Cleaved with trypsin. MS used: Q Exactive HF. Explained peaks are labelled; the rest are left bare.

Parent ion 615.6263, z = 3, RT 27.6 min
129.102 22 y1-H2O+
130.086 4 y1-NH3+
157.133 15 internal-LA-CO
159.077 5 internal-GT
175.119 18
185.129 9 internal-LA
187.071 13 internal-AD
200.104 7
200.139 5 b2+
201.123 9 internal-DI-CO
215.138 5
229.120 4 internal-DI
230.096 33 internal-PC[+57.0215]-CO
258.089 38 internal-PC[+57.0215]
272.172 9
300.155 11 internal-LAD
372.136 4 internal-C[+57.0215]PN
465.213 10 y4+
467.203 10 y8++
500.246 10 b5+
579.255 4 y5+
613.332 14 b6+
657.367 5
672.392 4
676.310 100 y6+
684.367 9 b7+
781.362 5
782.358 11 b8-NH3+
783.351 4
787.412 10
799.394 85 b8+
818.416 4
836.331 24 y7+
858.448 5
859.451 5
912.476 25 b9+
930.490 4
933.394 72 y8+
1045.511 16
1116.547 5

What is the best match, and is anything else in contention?
KAENGLADIPC[+57.0215]PNC[+57.0215]GTK (very strong)

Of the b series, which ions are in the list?
b2, b5, b6, b7, b8 and b9.

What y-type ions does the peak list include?
y4, y5, y6, y7 and y8.

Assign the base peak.
The m/z 676.310 peak is y6+, meaning the last 6 residues (PNCGTK), charge 1+.

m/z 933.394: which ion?
m/z 933.394 is labelled y8+, which refers to the last 8 residues (PCPNCGTK), charge 1+.